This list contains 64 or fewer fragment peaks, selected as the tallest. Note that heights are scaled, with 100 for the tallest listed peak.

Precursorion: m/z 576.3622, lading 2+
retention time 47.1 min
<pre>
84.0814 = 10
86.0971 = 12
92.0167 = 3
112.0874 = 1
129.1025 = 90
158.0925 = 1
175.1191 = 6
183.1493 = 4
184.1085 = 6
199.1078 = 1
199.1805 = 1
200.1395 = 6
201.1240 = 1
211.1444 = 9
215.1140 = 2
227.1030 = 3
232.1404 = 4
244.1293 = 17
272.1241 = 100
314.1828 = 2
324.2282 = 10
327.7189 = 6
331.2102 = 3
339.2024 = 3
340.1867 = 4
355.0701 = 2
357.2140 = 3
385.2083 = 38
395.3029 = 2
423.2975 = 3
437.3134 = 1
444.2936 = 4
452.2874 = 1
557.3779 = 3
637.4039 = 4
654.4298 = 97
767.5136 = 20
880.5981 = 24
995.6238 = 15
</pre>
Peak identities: 175.1191: y1; 232.1404: y2; 331.2102: y3; 444.2936: y4; 557.3779: y5; 654.4298: y6; 327.7189: y6++; 767.5136: y7; 880.5981: y8; 995.6238: y9; 272.1241: b2; 385.2083: b3; 158.0925: y1-NH3; 215.1140: y2-NH3; 314.1828: y3-NH3; 637.4039: y6-NH3; 129.1025: a1; 244.1293: a2; 357.2140: a3; 183.1493: LP-CO internal; 211.1444: LP internal; 324.2282: LLP internal; 423.2975: PLLV internal; 437.3134: LLPL internal; 86.0971: Imm-L/I; 112.0874: Imm-R-NH3
Candidate: [Carbamidomethyl]-VDLLPLLVGR (highly likely)
Modified residues: carbamidomethylation on the N-terminus; Formula: C53H94N14O14; Error: +2.1 ppm; Backbone bonds with an ion: 9 of 9; Taxon: Sus scrofa; Precursor neutral mass: 1150.710 Da; Order not fixed by the main ion series: none

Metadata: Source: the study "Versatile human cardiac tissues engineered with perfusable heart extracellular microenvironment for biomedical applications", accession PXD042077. Sample origin: Sus scrofa domesticus. Sample conditions: material: decellularized heart extracellular matrix hydrogel. For digestion, trypsin was used. Instrument: Q Exactive HF (fragmentation by HCD).